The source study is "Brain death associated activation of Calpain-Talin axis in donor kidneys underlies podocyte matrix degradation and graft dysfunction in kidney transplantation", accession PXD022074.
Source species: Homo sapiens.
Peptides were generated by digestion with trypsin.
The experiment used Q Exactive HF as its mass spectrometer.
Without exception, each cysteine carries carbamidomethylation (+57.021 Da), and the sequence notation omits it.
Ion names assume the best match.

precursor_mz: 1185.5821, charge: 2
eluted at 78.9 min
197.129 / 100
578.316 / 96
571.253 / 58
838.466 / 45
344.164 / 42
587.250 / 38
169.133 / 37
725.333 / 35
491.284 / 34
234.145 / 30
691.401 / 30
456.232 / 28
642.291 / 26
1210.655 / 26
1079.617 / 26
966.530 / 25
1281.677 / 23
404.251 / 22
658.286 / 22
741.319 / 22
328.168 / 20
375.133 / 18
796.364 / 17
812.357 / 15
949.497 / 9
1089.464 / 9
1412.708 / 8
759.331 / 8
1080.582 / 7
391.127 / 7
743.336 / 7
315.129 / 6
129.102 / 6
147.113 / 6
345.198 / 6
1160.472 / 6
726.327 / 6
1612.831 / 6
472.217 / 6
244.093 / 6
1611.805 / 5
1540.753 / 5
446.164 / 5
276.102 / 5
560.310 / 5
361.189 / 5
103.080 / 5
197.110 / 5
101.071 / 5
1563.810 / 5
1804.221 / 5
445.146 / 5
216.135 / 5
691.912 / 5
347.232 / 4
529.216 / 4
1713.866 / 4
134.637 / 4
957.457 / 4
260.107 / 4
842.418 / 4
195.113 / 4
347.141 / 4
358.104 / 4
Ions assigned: 197.129 (b2) | 578.316 (y6) | 838.466 (y8) | 344.164 (b3) | 587.250 (b5) | 169.133 (a2) | 491.284 (y5) | 234.145 (y2) | 691.401 (y7) | 1210.655 (y11) | 1079.617 (y10) | 966.530 (y9) | 1281.677 (y12) | 404.251 (y4) | 658.286 (b6) | 741.319 (b7-H2O) | 812.357 (b8-H2O) | 949.497 (y9-NH3) | 1089.464 (b10) | 1412.708 (y13) | 759.331 (b7) | 391.127 (internal-M[Oxidation]QD) | 315.129 (internal-QDA) | 129.102 (y1-H2O) | 147.113 (y1) | 472.217 (b4) | 244.093 (internal-QD) | 1611.805 (y15) | 276.102 (internal-M[Oxidation]Q) | 560.310 (y6-H2O) | 101.071 (immonium Q) | 216.135 (y2-H2O) | 347.232 (y3) | 260.107 (internal-QM) | 347.141 (internal-AM[Oxidation]Q)
Peptide matches:
1. [Delta:H(2)C(2)]-VAM[Oxidation]QDATAQMAMLQFISSGLSK (0.60)
2. [Delta:H(2)C(2)]-VAMQDATAQM[Oxidation]AMLQFISSGLSK (0.30)
The site of the modification is ambiguous.
Protein: Aconitate hydratase, mitochondrial (ACO2, Q99798)
Location: 96-117
Species: Homo sapiens
Observed mass: 2369.150 Da